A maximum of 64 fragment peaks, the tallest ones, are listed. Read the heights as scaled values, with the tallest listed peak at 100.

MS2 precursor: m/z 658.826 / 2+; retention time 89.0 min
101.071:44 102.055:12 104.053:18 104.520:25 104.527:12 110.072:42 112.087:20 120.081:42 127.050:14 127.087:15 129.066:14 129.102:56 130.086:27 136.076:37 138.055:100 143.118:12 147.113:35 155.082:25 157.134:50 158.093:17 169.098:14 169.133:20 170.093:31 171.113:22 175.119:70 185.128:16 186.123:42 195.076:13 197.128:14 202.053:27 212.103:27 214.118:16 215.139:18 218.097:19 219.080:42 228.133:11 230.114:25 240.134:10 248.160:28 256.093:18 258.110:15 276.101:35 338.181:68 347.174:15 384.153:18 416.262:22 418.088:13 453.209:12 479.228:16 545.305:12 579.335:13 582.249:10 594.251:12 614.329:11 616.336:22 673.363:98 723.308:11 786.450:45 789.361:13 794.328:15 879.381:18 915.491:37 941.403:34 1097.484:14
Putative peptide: GDTQELGAEVAAR
Estimated probability: 0.99
Molecular formula: C53H89N17O22
Share of listed intensity explained: 27%
Bonds covered: 7 of 12
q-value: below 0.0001
Protein: Abortive infection phage resistance protein (BB2490, A0A0H3LSZ1)
Residues: 166-178
Species: Bordetella bronchiseptica
Residues whose order the peaks leave open: G1-Q4, V10-A12
Marked peaks:
mz,ion
101.071,immonium Q
102.055,immonium E
112.087,immonium R-17
158.093,y1-17
175.119,y1
256.093,b3-18
258.110,GAE internal
384.153,b4-18
416.262,y4
545.305,y5
616.336,y6
673.363,y7
786.450,y8
915.491,y9

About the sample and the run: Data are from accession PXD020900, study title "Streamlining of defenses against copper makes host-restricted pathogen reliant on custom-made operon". Organism(s): Bordetella bronchiseptica. Recorded for this sample: material: cells; medium: Stainer-Scholte medium. Digestion enzyme: trypsin. The mass spectrometer used for acquisition was Q Exactive.